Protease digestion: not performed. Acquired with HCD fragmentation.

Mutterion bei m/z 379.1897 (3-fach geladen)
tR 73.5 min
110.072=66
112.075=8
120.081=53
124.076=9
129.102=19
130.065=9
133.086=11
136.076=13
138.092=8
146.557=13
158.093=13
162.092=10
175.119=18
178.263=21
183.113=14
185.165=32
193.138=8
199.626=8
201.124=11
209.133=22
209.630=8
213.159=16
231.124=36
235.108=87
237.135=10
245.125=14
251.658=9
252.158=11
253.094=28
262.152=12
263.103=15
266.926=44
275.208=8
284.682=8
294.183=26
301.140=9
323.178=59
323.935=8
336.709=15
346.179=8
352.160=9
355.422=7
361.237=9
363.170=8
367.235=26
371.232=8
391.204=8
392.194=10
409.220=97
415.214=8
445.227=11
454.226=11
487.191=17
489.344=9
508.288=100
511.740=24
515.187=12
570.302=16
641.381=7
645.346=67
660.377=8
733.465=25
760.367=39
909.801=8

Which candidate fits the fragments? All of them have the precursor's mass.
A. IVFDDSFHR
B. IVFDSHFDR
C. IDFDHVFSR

Choose C, IDFDHVFSR. The counts of b and y ions that match are 3 for A, 3 for B and 9 for C.

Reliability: very high, 99%
Annotated peaks: 110.072: H immonium, 120.081: F immonium, 158.093: y(1)-NH3, 175.119: y(1), 201.124: a(2), 235.108: internal FS, 237.135: internal HV, 245.125: y(2)-NH3, 253.094: internal DH, 262.152: y(2), 263.103: internal DF, 323.178: y(5) 2+, 352.160: internal DHV, 391.204: y(3)-H2O, 392.194: y(3)-NH3, 409.220: y(3), 445.227: y(7)-H2O 2+, 454.226: y(7) 2+, 508.288: y(4), 511.740: y(8) 2+, 515.187: internal DFDH, 645.346: y(5), 760.367: y(6)